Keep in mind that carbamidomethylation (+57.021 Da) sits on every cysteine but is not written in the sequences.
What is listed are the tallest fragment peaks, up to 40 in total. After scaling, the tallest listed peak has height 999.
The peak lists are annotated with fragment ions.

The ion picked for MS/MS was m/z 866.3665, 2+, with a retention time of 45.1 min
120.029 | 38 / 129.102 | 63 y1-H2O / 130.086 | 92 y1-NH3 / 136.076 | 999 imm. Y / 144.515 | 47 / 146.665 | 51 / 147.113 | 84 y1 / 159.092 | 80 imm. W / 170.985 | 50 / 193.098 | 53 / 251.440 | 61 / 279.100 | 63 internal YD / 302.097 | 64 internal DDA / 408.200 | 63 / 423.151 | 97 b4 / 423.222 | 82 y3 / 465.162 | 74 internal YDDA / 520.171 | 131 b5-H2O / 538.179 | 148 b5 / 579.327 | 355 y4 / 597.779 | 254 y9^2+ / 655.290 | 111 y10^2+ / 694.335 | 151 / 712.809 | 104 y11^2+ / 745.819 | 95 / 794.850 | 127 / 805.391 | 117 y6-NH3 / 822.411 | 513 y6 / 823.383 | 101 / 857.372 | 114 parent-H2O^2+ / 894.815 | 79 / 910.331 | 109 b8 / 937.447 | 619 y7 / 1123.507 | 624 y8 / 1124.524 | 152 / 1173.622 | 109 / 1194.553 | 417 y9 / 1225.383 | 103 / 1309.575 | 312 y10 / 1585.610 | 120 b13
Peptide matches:
  SGYDDAWDQDRFEK, confident, 99%
Modifications: none
Calculated mass: 1730.7172 Da
Mass error: +0.7 ppm
Explained intensity: 82%
Backbone bonds with an ion: 9 of 13
Protein match: DNA-directed RNA polymerases I and III subunit RPAC1 (POLR1C, O15160)
Protein positions: 34-47
Organism: Homo sapiens
Observed mass: 1730.718 Da
Order taken from the database: S1-Y3, Q9-D10, F12-E13

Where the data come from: The sample comes from Homo sapiens. Fragmentation = HCD.